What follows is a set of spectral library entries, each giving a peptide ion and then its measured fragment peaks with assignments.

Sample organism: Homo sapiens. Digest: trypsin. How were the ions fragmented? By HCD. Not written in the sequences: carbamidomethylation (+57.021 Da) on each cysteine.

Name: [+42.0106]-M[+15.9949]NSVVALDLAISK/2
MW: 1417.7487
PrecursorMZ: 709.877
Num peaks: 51
101.06 25
105.02 10
110.07 14
120.08 26
125.07 11
126.05 15
129.10 15 y1-H2O
130.09 10 y1-NH3
133.09 16
133.48 8
140.09 9
147.11 28 y1
150.39 8
158.74 9
175.43 8
207.08 15
211.43 8
216.10 12
234.14 28 y2
251.40 10
304.09 22 b2
347.23 20 y3
357.88 9
373.12 24 b3-H2O
387.68 10
391.13 46 b3
408.82 11
418.26 21 y4
427.16 20
444.19 11
445.17 17
472.18 26 b4-H2O
490.19 20 b4
492.77 9
571.24 10
572.24 11 b5-NH3
599.87 9
606.56 12
623.30 11
646.38 22 y6
701.27 14
759.46 24 y7
801.37 9
830.50 100 y8
929.57 94 y9
1028.64 32 y10
1083.60 11
1108.71 11
1115.67 34 y11
1229.71 16 y12
1429.30 11
Assignment confidence: confident, 99%

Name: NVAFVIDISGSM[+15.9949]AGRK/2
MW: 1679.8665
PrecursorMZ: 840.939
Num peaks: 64
102.05 6
120.08 9 imm F
147.11 5 y1
186.12 57 a2
191.12 6 internal AF-CO
201.09 6
201.12 10 internal IS
214.12 88 b2
215.10 10
215.14 6
219.11 11 internal AF
229.12 15 internal ID
247.14 6 internal FV
257.16 9 a3
272.12 9
285.16 100 b3
300.16 13
314.17 7
318.18 16 internal VAF
330.13 6
371.19 7
404.23 5 a4
429.20 18
432.22 58 b4
487.25 6
503.30 5 a5
531.29 29 b5
546.29 8
575.80 5 y11²⁺
576.30 5 y11²⁺ 13C
625.33 6 y12²⁺
698.86 12 y13²⁺
702.88 5
722.36 13 y7
734.39 23 y14²⁺
745.40 9 y8-CH4SO
759.39 11
788.91 6
808.95 10 p-CH4SO²⁺
809.39 39 y8
824.93 5
832.42 5
858.48 7 y9-CH4SO
922.48 24 y9
973.50 13 y10-CH4SO
999.53 5
1037.50 51 y10
1086.59 22 y11-CH4SO
1110.57 6
1150.59 79 y11
1154.57 43
1160.58 5
1185.66 14 y12-CH4SO
1249.66 42 y12
1260.62 7
1309.64 5
1310.66 7
1325.15 5
1332.74 10
1368.68 5
1375.67 6
1396.73 27 y13
1403.79 8
1467.76 29 y14
Assignment confidence: confident, 99%